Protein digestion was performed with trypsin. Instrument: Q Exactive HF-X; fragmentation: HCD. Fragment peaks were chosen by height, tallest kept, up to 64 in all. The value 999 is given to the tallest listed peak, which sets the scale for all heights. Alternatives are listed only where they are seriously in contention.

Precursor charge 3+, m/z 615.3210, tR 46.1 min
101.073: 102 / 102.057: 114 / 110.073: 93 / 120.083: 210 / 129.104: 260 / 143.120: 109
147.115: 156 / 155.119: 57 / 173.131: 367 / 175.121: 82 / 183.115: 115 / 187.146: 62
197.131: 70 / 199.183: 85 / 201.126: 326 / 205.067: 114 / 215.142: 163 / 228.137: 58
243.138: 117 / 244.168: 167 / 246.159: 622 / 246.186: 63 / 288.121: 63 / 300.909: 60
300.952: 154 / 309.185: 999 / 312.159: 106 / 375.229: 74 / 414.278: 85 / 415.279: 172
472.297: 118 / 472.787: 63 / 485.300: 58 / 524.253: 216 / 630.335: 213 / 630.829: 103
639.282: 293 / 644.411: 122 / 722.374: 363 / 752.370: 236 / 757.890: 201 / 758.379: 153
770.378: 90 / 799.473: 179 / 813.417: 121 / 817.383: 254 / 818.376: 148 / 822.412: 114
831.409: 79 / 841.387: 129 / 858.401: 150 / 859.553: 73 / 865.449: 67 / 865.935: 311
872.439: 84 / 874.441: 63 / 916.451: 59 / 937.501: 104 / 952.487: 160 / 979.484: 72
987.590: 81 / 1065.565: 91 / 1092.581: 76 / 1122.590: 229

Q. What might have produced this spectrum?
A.
1. LSEAPSHGLSIIDYDAR, probability 99%

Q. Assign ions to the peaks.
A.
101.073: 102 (unknown) / 102.057: 114 (imm E) / 110.073: 93 (imm H) / 120.083: 210 (unknown) / 129.104: 260 (unknown) / 143.120: 109 (unknown)
147.115: 156 (unknown) / 155.119: 57 (unknown) / 173.131: 367 (a2) / 175.121: 82 (y1) / 183.115: 115 (b2-H2O) / 187.146: 62 (unknown)
197.131: 70 (unknown) / 199.183: 85 (unknown) / 201.126: 326 (b2) / 205.067: 114 (unknown) / 215.142: 163 (unknown) / 228.137: 58 (unknown)
243.138: 117 (unknown) / 244.168: 167 (unknown) / 246.159: 622 (y2) / 246.186: 63 (unknown) / 288.121: 63 (int(SEA)) / 300.909: 60 (unknown)
300.952: 154 (unknown) / 309.185: 999 (unknown) / 312.159: 106 (b3-H2O) / 375.229: 74 (unknown) / 414.278: 85 (unknown) / 415.279: 172 (unknown)
472.297: 118 (unknown) / 472.787: 63 (unknown) / 485.300: 58 (unknown) / 524.253: 216 (y4) / 630.335: 213 (y11++) / 630.829: 103 (unknown)
639.282: 293 (y5) / 644.411: 122 (unknown) / 722.374: 363 (y13++) / 752.370: 236 (y6) / 757.890: 201 (y14++) / 758.379: 153 (unknown)
770.378: 90 (unknown) / 799.473: 179 (unknown) / 813.417: 121 (y15-H2O++) / 817.383: 254 (unknown) / 818.376: 148 (unknown) / 822.412: 114 (y15++)
831.409: 79 (unknown) / 841.387: 129 (unknown) / 858.401: 150 (unknown) / 859.553: 73 (unknown) / 865.449: 67 (y7) / 865.935: 311 (y16++)
872.439: 84 (unknown) / 874.441: 63 (b9-H2O) / 916.451: 59 (unknown) / 937.501: 104 (unknown) / 952.487: 160 (y8) / 979.484: 72 (b10)
987.590: 81 (unknown) / 1065.565: 91 (y9) / 1092.581: 76 (b11) / 1122.590: 229 (y10)

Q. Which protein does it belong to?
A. Sporulation initiation inhibitor protein Soj (RAK27_13055, A0AAW9K4C1, Carnobacterium maltaromaticum), residues 219 to 235.

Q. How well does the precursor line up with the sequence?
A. Theoretical m/z 615.3110; mass error +16.2 ppm.

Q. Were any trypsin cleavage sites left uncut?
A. None.